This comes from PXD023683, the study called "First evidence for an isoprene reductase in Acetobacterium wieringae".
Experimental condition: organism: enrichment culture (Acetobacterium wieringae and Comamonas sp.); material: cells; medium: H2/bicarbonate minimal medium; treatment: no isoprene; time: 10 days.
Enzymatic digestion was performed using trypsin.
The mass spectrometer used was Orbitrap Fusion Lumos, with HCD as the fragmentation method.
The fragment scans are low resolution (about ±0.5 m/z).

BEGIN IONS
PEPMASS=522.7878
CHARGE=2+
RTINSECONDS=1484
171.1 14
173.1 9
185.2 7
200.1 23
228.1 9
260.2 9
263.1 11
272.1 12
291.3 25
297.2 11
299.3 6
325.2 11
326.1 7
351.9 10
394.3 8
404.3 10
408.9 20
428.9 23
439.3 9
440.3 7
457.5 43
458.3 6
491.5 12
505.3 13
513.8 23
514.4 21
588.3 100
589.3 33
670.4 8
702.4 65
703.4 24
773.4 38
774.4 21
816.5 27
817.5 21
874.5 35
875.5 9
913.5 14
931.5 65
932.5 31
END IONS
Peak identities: 291.3 y3 +GSK, 404.3 y4 +I, 588.3 y6 +PS, 702.4 y7 +N, 351.9 y7(2+), 773.4 y8 +A, 874.5 y9 +T, 931.5 y10 +G, 171.1 b2 +LG, 272.1 b3 +T, 428.9 y9-18(2+), 913.5 y10-18, 325.2 b4-18, 439.3 b5-18, 513.8 prec-18(2+), 589.3 y6 13C, 703.4 y7 13C, 774.4 y8 13C, 875.5 y9 13C, 932.5 y10 13C
Peptide call: LGTANPSIGSK - 99%
Mods: none
Chemical formula: C44H77N13O16
Calculated mass: 1043.5611 Da
Mass error: -0.1 ppm
Bond coverage: 7 of 10
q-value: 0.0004